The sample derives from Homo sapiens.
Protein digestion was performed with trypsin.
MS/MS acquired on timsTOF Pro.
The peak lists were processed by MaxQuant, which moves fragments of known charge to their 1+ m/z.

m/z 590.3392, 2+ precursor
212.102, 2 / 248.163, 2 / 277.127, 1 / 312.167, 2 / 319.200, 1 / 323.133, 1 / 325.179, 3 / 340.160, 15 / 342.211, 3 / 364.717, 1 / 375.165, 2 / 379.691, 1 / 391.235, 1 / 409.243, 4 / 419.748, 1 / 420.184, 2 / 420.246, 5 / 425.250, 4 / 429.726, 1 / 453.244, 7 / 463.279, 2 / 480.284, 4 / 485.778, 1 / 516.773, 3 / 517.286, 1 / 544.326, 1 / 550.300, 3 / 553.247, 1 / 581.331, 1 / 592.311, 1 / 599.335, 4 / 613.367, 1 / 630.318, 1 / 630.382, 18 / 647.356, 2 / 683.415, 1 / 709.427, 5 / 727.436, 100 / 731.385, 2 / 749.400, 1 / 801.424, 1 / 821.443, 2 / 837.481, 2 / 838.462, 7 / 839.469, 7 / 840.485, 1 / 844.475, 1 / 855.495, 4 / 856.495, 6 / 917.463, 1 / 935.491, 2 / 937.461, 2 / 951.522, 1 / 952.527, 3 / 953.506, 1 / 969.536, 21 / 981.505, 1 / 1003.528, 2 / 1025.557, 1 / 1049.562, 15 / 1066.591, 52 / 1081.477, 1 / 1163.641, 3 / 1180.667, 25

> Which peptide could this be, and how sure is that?
IPNQPPLTATK - secure

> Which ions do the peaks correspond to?
y7+ (727.436), y10+ (1066.591), y9+ (969.536), y6+ (630.382), y10-NH3+ (1049.562), internal PNQ (340.160), y8-NH3+ isotope (839.469), y8-NH3+ (838.462), b4+ (453.244), y4+ (420.246), y7-H2O+ (709.427), y8+ (855.495), internal PPLTA (480.284), a4+ (425.250), internal PPLT (409.243), b5+ (550.300), b6+ (647.356), internal PN (212.102), y8-H2O+ (837.481), y2+ (248.163), y3+ (319.200), y9-H2O+ (951.522), precursor-H2O++ (581.331), b6-NH3+ (630.318)